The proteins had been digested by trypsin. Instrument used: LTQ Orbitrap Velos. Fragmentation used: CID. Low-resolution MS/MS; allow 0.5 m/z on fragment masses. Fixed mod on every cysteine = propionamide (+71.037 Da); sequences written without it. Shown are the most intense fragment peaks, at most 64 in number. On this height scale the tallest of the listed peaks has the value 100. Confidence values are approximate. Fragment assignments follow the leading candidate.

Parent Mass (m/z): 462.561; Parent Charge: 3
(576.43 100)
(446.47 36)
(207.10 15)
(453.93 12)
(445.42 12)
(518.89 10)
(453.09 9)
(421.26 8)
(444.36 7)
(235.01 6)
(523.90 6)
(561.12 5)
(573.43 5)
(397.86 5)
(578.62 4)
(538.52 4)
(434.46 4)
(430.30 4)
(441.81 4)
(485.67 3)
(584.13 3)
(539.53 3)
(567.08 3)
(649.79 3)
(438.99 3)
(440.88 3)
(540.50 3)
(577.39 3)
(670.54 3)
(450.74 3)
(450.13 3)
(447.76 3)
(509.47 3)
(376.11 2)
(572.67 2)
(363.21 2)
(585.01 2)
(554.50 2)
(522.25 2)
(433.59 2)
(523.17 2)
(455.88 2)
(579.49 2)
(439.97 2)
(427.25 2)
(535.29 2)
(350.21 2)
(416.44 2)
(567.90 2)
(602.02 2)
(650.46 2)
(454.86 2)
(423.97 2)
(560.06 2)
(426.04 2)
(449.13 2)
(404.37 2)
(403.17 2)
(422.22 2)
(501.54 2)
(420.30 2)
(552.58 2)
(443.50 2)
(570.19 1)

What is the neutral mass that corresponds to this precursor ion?
Multiplying (m/z − 1.00728) by 3 gives a neutral mass of 1384.661 Da.

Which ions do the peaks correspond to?
m/z 453.93: y7^2
m/z 518.89: y8^2
m/z 576.43: y9^2
m/z 235.01: b2
m/z 445.42: y7-H2O^2
m/z 207.10: a2

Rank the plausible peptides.
1. SFDELFENTKR | strong

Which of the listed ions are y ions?
y7, y8 and y9.

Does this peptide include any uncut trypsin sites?
1; cleavage was missed after K10.

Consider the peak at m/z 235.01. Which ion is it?
mz=235.01; ion=b2; description=the first 2 residues (SF), charge 1+